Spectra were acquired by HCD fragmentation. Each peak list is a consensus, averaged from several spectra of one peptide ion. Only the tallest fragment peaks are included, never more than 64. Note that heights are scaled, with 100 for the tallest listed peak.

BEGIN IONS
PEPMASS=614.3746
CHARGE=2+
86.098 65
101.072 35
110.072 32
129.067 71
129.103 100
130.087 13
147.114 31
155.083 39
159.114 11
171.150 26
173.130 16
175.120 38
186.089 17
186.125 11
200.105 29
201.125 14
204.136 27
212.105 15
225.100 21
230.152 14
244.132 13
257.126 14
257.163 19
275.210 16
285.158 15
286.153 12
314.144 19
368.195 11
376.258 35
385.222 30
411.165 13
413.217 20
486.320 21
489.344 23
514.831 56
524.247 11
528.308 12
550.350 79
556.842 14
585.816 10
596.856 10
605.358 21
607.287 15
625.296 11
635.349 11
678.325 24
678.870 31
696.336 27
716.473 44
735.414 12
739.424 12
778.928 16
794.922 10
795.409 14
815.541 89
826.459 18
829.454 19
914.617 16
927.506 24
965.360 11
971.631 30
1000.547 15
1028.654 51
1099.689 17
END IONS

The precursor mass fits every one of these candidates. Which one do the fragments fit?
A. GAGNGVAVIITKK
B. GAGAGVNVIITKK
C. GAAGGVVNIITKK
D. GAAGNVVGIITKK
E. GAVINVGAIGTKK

Answer: C (GAAGGVVNIITKK). Matched b and y ions: 9 for A, 16 for B, 18 for C, 14 for D and 6 for E.

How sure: 0.99
Identified fragments: y1-H2O 129.103, y7 815.541, y11++ 550.350, b2 129.067, imm(L/I) 86.098, y10++ 514.831, y10 1028.654, y6 716.473, a2 101.072, y3 376.258, y1 147.114, y9 971.631, a6 385.222, b3 200.105, y4 489.344, y9++ 486.320, b6 413.217, b5 314.144, y11 1099.689, internal AGG 186.089, y8 914.617, y2 275.210, internal AGGV 285.158, b4 257.126, internal TK 230.152, y1-NH3 130.087, a5 286.153